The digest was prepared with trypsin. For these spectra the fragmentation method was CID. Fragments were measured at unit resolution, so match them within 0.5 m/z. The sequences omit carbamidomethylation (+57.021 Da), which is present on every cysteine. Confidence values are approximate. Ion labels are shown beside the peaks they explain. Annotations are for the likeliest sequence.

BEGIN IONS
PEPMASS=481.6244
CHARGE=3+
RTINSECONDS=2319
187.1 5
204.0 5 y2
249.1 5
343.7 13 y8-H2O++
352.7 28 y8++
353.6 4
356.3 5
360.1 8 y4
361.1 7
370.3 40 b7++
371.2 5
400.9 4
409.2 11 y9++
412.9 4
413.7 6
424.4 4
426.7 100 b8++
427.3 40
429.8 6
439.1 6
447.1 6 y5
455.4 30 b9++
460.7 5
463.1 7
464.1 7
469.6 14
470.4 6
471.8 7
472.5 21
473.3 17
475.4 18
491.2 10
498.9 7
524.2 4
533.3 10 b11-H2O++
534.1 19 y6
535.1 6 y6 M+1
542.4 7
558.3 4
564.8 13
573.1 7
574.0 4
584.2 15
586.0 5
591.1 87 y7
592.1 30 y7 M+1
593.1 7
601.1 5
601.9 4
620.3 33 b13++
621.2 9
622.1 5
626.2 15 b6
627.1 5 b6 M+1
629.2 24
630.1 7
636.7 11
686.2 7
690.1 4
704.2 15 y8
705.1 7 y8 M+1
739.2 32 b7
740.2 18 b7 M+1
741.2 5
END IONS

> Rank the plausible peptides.
SIKPTVLIGSSGVGK
Estimated probability: 99%

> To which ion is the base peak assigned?
The ion b8++ accounts for m/z 426.7: the first 8 residues (SIKPTVLI), charge 2+.

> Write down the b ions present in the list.
b6, b7, b8, b9 and b13.